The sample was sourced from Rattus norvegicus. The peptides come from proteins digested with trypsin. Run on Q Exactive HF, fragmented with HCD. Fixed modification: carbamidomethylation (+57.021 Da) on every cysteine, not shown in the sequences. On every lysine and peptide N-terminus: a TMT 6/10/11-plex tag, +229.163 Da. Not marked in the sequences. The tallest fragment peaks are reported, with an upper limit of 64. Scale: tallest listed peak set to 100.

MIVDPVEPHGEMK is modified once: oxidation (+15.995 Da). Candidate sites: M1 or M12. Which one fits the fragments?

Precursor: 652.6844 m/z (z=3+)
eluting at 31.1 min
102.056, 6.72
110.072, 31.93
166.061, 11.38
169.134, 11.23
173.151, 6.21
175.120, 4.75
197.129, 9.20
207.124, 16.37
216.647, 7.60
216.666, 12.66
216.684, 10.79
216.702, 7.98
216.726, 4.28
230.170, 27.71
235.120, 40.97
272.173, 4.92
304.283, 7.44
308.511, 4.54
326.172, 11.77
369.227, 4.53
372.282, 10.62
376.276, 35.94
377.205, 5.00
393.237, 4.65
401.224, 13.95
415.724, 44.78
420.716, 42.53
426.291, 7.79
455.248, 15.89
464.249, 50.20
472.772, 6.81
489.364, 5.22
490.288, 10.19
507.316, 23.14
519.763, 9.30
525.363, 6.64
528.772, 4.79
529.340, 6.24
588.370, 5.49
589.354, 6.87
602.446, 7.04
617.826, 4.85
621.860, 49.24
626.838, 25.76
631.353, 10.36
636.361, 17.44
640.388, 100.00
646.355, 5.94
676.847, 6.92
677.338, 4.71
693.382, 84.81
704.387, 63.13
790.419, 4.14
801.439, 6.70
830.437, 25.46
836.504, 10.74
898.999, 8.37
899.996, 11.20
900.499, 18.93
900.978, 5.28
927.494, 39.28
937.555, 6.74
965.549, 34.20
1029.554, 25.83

Agreement with y6^2 at 464.249, y4 at 693.382 and b4 at 704.387 is found for M1 but not for M12. The modification is on M1: M(+15.99)IVDPVEPHGEMK.

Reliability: 0.99
Matched peaks: 102.056 [Imm-E], 110.072 [Imm-H], 169.134 [internal PV-CO], 197.129 [internal PV], 207.124 [internal PH-CO], 230.170 [cleaved tag], 235.120 [internal PH], 326.172 [internal PVE], 376.276 [y1], 377.205 [b1], 415.724 [y5^2], 426.291 [b2-CH4SO], 455.248 [y6-H2O^2], 464.249 [y6^2], 490.288 [b2], 507.316 [y2], 519.763 [y7-H2O^2], 525.363 [b3-CH4SO], 528.772 [y7^2], 589.354 [b3], 617.826 [y9-H2O^2], 626.838 [y9^2], 631.353 [prec-CH4SO^3], 636.361 [y3], 640.388 [b4-CH4SO], 693.382 [y4], 704.387 [b4], 790.419 [y12^2], 801.439 [b5], 830.437 [y5], 836.504 [b6-CH4SO], 900.499 [b6], 927.494 [y6], 965.549 [b7-CH4SO], 1029.554 [b7]